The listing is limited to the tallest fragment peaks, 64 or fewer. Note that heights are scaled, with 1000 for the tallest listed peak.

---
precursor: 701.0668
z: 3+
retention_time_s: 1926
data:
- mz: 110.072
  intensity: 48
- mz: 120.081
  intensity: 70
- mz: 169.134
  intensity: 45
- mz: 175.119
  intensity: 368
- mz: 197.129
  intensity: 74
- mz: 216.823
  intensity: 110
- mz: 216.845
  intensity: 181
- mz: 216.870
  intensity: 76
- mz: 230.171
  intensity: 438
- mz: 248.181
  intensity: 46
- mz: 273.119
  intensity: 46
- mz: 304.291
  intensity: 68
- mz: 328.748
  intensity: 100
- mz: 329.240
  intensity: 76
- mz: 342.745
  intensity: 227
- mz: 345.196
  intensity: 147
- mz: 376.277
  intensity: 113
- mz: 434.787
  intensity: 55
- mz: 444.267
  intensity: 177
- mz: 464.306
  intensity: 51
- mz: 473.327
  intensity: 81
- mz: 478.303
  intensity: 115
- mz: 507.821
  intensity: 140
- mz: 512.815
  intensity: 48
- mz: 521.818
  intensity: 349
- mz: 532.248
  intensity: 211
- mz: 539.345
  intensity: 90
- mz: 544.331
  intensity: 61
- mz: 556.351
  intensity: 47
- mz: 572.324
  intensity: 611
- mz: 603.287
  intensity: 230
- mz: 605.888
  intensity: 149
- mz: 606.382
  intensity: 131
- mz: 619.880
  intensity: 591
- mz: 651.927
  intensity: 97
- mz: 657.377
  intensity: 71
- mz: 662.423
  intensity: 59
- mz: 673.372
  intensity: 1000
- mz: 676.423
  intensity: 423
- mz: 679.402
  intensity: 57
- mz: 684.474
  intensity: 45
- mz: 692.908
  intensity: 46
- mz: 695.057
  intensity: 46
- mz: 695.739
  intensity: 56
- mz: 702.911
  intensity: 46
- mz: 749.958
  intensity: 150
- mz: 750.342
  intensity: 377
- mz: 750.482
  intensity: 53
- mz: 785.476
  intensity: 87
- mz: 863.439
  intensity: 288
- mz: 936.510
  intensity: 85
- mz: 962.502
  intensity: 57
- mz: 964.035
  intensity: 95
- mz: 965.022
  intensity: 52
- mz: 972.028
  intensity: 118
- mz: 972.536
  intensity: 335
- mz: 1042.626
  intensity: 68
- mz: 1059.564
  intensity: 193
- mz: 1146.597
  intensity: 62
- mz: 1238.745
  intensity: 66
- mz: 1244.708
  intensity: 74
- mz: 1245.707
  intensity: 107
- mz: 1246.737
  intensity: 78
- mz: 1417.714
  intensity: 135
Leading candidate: [TMT6plex]-PK[TMT6plex]PSSSPVIFAGGQDR - 0.99
PTMs: a TMT 6/10/11-plex tag on the N-terminus and a TMT 6/10/11-plex tag on K2
Chemical formula: C88[13C]8H155N23[15N]2O27
Error: +2.5 ppm
Matched intensity: 47%
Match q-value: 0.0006
Protein match: Poly(rC) binding protein 2 (Pcbp2, A0A8I6AP00)
Protein positions: 180-195
Order taken from the database: P1-K2, P3-S4, G12-D15
Peak identities: 175.119 (y_1+), 532.248 (y_5+), 603.287 (y_6+), 863.439 (y_8+), 962.502 (y_9+), 1059.564 (y_10+), 1146.597 (y_11+), 1417.714 (y_14+), 684.474 (b_2+), 342.745 (b_2++), 434.787 (b_4++), 478.303 (b_5++), 1042.626 (b_6+), 521.818 (b_6++), 1238.745 (b_8+), 619.880 (b_8++), 676.423 (b_9++), 749.958 (b_10++), 785.476 (b_11++), 964.035 (b_15++), 273.119 (y_2-NH3+), 512.815 (b_6-H2O++), 695.057 (prec-H2O+++), 169.134 (int. PV-CO), 197.129 (int. PV), 120.081 (F immonium), 230.171 (tag ion)

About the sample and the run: The sample was sourced from Rattus norvegicus. The sample: material: adenohypophysis; multiplexed conditions: negative control and GnRH (gonadorelin) treated. The proteins underwent trypsin digestion. Setup: Q Exactive HF, HCD.